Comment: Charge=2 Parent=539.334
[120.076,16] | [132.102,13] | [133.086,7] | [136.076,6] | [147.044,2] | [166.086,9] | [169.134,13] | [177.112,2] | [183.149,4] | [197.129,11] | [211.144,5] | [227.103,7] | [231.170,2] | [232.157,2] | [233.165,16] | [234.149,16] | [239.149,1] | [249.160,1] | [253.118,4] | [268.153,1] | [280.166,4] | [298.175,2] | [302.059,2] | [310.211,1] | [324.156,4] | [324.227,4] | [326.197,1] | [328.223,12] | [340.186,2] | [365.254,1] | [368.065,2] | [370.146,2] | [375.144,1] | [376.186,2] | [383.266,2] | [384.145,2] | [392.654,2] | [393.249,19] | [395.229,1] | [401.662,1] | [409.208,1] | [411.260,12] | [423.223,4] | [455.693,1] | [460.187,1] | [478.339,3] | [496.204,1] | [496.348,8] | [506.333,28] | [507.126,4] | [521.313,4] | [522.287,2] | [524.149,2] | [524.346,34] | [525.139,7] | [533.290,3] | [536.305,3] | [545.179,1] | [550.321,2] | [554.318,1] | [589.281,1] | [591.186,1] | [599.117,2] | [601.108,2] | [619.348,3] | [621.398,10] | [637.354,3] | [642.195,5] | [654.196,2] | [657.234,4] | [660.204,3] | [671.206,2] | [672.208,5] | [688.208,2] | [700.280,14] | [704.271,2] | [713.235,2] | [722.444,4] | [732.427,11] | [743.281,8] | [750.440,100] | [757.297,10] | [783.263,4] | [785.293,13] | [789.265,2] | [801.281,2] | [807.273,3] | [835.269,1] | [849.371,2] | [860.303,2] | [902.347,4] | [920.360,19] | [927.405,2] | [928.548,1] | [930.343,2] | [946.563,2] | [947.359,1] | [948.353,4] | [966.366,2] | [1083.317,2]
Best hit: LPISIPEPVL 0.99
PTMs: none
Theoretical neutral mass: 1076.6481 Da
Intensity explained: 55%
Backbone bonds with an ion: 8 of 9
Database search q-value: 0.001
Protein match: POU domain class 2-associating factor 1 (POU2AF1, Q16633)
Position in protein: 208-217
Protein's organism: Homo sapiens
Stretches of unproven order: L1-P2
Fragment annotation: 132.102 y1 | 169.134 internal PV-28 | 183.149 a2 | 197.129 internal PV | 211.144 b2 | 227.103 internal PE | 231.170 y2 | 280.166 internal PIS-18 | 298.175 internal PIS | 310.211 y3-18 | 324.156 internal PEP | 324.227 b3 | 328.223 y3 | 340.186 internal IPE | 383.266 a4 | 393.249 b4-18 | 411.260 b4 | 423.223 internal PEPV | 496.348 a5 | 506.333 b5-18 | 524.346 b5 | 536.305 y5-18 | 554.318 y5 | 621.398 b6 | 637.354 internal PISIPE | 722.444 a7 | 732.427 b7-18 | 750.440 b7 | 928.548 b9-18 | 946.563 b9

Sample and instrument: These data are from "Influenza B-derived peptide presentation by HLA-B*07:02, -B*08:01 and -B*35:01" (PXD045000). Source organism: Homo sapiens. Sample details: strain: C1R.B*35:01; material: B-lymphoblastoid cells; genotype: transfected with HLA-B*35:01; treatment: uninfected; extract: HLA class I peptides immunopurified with W6/32 antibody; fraction: pool 6. These are peptides measured without any protease digest. Analysis was carried out on Q Exactive.